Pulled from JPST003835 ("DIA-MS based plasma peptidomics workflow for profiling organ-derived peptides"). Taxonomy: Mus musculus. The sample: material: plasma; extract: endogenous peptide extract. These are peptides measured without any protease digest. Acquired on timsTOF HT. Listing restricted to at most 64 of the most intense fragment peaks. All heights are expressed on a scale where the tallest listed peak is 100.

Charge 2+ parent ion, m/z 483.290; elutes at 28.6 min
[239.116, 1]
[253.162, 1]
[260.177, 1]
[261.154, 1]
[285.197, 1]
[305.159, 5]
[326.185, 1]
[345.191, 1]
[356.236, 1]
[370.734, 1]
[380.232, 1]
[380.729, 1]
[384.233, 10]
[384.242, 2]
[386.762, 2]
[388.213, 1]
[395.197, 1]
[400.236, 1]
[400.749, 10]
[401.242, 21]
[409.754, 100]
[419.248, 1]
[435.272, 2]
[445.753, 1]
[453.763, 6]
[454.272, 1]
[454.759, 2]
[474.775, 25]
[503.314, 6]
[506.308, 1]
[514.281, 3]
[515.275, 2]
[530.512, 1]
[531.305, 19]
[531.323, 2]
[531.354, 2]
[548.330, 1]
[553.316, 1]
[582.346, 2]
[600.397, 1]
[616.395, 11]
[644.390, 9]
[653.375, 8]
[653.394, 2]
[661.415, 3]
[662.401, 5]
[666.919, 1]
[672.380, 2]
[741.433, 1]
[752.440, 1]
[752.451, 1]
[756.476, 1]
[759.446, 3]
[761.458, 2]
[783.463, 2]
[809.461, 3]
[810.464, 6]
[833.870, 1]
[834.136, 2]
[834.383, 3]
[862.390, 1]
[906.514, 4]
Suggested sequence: RGVAFIRF (60%); or RLNFLRF (40%)
Observed mass: 964.565 Da
Identified fragments (first sequence):
[239.116, 1] [?]
[253.162, 1] [?]
[260.177, 1] [?]
[261.154, 1] [?]
[285.197, 1] [?]
[305.159, 5] [y2-NH3]
[326.185, 1] [?]
[345.191, 1] [?]
[356.236, 1] [?]
[370.734, 1] [?]
[380.232, 1] [?]
[380.729, 1] [?]
[384.233, 10] [b4]
[384.242, 2] [?]
[386.762, 2] [?]
[388.213, 1] [?]
[395.197, 1] [?]
[400.236, 1] [?]
[400.749, 10] [b7++]
[401.242, 21] [?]
[409.754, 100] [?]
[419.248, 1] [?]
[435.272, 2] [y3]
[445.753, 1] [?]
[453.763, 6] [?]
[454.272, 1] [?]
[454.759, 2] [?]
[474.775, 25] [p-NH3++]
[503.314, 6] [?]
[506.308, 1] [?]
[514.281, 3] [b5-NH3]
[515.275, 2] [?]
[530.512, 1] [?]
[531.305, 19] [b5]
[531.323, 2] [?]
[531.354, 2] [?]
[548.330, 1] [?]
[553.316, 1] [?]
[582.346, 2] [y4]
[600.397, 1] [?]
[616.395, 11] [a6]
[644.390, 9] [b6]
[653.375, 8] [y5]
[653.394, 2] [?]
[661.415, 3] [?]
[662.401, 5] [?]
[666.919, 1] [?]
[672.380, 2] [?]
[741.433, 1] [?]
[752.440, 1] [y6]
[752.451, 1] [?]
[756.476, 1] [?]
[759.446, 3] [?]
[761.458, 2] [?]
[783.463, 2] [b7-NH3]
[809.461, 3] [y7]
[810.464, 6] [?]
[833.870, 1] [?]
[834.136, 2] [?]
[834.383, 3] [?]
[862.390, 1] [?]
[906.514, 4] [?]